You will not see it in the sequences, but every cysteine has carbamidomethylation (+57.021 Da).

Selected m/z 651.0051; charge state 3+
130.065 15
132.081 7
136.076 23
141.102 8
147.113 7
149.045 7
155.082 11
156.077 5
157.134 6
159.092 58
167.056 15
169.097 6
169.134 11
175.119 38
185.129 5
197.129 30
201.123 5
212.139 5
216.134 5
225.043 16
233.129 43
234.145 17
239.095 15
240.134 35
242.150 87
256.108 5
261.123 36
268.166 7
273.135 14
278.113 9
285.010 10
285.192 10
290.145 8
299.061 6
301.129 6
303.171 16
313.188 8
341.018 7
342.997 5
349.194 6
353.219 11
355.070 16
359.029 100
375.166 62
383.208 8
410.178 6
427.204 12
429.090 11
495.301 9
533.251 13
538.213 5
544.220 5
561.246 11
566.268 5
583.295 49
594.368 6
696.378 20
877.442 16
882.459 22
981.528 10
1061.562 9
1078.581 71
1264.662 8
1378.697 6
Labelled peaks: Y immonium = 136.076; W immonium = 159.092; y1 = 175.119; b3 = 242.150; a4 = 285.192; y2 = 290.145; b4 = 313.188; internal-ALAP = 353.219; internal-PYN = 375.166; internal-WPV = 383.208; y3-NH3 = 410.178; y3 = 427.204; internal-PYNW = 561.246; y5-NH3 = 566.268; y5 = 583.295; y6 = 696.378; y7 = 882.459; y8 = 981.528; y9-NH3 = 1061.562; y9 = 1078.581; y10 = 1264.662; y11 = 1378.697
Sequences that fit: {"GALAPYNWPVWLGVHDR": "high, 99%"}
Formula: C93H131N25O22
Calculated mass: 1949.9901 Da
Precursor mass error: +1.8 ppm
Intensity explained: 48%
Bond coverage: 12 of 16
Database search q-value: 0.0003
From protein: C-type lectin domain family 11 member A (CLEC11A, A0A9L0TE40)
Taxon: Equus caballus
Observed mass: 1949.993 Da
Order not shown by the fragments: G1-L3, P5-Y6, G13-V14

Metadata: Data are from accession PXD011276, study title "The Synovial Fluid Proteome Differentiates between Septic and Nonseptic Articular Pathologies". Sample source (organism): Equus caballus. Sample conditions: material: synovial fluid; health: osteochondrosis; extract: ProteoMiner low-abundance protein enrichment, on-bead tryptic digest. Digestion: trypsin. The mass spectrometer used for acquisition was Q Exactive.